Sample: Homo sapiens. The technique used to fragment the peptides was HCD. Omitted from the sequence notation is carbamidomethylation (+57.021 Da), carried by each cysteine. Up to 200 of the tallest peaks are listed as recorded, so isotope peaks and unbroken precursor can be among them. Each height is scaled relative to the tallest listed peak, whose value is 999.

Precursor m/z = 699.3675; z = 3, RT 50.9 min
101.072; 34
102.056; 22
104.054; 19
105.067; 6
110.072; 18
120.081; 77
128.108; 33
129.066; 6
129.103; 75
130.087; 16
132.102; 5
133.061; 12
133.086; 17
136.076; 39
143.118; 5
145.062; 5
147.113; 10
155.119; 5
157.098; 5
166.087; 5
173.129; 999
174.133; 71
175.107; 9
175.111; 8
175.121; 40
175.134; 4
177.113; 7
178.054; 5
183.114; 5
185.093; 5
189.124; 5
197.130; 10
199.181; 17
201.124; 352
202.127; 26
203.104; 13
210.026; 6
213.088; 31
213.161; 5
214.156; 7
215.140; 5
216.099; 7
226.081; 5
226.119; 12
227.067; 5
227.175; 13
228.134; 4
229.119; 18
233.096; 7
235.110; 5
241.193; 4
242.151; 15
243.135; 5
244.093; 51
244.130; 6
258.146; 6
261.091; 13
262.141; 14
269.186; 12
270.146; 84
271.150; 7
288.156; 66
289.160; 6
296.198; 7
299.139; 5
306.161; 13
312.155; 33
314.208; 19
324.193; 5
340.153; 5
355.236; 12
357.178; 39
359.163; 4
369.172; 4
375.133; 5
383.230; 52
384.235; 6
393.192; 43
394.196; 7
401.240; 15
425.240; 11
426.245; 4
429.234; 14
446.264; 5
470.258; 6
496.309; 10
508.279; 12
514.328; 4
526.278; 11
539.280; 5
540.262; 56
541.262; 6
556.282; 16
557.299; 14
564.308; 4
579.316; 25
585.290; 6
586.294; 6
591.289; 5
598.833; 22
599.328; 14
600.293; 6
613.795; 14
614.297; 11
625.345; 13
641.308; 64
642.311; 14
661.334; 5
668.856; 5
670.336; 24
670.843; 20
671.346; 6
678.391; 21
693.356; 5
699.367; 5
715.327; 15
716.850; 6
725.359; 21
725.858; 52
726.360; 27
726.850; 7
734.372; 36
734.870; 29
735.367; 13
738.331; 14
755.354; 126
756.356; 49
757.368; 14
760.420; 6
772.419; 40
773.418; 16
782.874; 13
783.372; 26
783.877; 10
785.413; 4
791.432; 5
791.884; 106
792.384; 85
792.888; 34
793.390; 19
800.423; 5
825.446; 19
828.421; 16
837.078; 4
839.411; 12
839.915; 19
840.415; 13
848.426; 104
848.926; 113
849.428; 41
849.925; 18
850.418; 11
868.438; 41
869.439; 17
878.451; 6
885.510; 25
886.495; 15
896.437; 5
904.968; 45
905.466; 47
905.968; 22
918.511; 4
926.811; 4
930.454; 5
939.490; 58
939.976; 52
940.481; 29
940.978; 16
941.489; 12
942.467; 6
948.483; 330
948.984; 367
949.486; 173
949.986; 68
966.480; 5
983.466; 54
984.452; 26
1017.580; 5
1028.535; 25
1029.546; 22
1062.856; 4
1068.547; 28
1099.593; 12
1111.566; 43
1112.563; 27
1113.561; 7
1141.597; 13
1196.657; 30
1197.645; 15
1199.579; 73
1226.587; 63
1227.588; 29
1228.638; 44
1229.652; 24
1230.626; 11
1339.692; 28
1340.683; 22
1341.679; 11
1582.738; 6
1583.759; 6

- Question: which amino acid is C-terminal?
  Arginine, R.

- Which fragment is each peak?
  - 175.121: y1
- 306.161: y2
- 393.192: y3
- 540.262: y4
- 641.308: y5
- 755.354: y6
- 868.438: y7
- 983.466: y8
- 1111.566: y9
- 556.282: y9^2
- 1226.587: y10
- 613.795: y10^2
- 670.336: y11^2
- 734.372: y12^2
- 791.884: y13^2
- 848.426: y14^2
- 904.968: y15^2
- 948.483: y16^2
- 201.124: b2
- 288.156: b3
- 401.240: b4
- 514.328: b5
- 1228.638: b11
- 312.155: y5-H2O^2
- 738.331: y6-NH3
- 369.172: y6-H2O^2
- 661.334: y11-H2O^2
- 725.359: y12-H2O^2
- 725.858: y12-NH3^2
- 782.874: y13-H2O^2
- 783.372: y13-NH3^2
- 839.411: y14-H2O^2
- 839.915: y14-NH3^2
- 939.976: y16-NH3^2
- 183.114: b2-H2O
- 270.146: b3-H2O
- 383.230: b4-H2O
- 496.309: b5-H2O
- 173.129: a2
- 693.356: precursor-H2O^3
- 699.367: precursor^3
- 199.181: int LL-CO
- 214.156: int QL-CO
- 216.099: int NT
- 227.175: int LL
- 228.134: int IN
- 229.119: int LD
- 235.110: int FS
- 242.151: int QL
- 244.093: int DQ
- 244.130: int DK
- 296.198: int ISL-H2O
- 314.208: int ISL
- 357.178: int LDQ
- 429.234: int SLLD
- 101.072: immonium Q
- 104.054: immonium M
- 120.081: immonium F
- 174.133: a2 M+1
- 202.127: b2 M+1
- 271.150: b3-H2O M+1
- 289.160: b3 M+1
- 384.235: b4-H2O M+1
- 394.196: y3 M+1
- 541.262: y4 M+1
- 614.297: y10^2 M+1
- 642.311: y5 M+1
- 670.843: y11^2 M+1
- 671.346: y11^2 M+2
- 726.360: y12-NH3^2 M+1
- 734.870: y12^2 M+1
- 735.367: y12^2 M+2
- 756.356: y6 M+1
- 783.877: y13-NH3^2 M+1
- 792.384: y13^2 M+1
- 792.888: y13^2 M+2
- 793.390: y13^2 M+3
- 840.415: y14-NH3^2 M+1
- 848.926: y14^2 M+1
- 849.428: y14^2 M+2
- 849.925: y14^2 M+3
- 869.439: y7 M+1
- 905.466: y15^2 M+1
- 905.968: y15^2 M+2
- 940.481: y16-NH3^2 M+1
- 940.978: y16-NH3^2 M+2
- 948.984: y16^2 M+1
- 949.486: y16^2 M+2
- 949.986: y16^2 M+3
- 1112.563: y9 M+1
- 1113.561: y9 M+2
- 1227.588: y10 M+1
- 1229.652: b11 M+1

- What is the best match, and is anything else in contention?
  SISLLDQLDKDINTFSMR (high)

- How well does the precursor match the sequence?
  Theory gives m/z 699.3613; the error is then +8.9 ppm.

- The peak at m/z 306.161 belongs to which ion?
  m/z 306.161 is assigned as y2, that is, the last 2 residues (MR), charge 1+.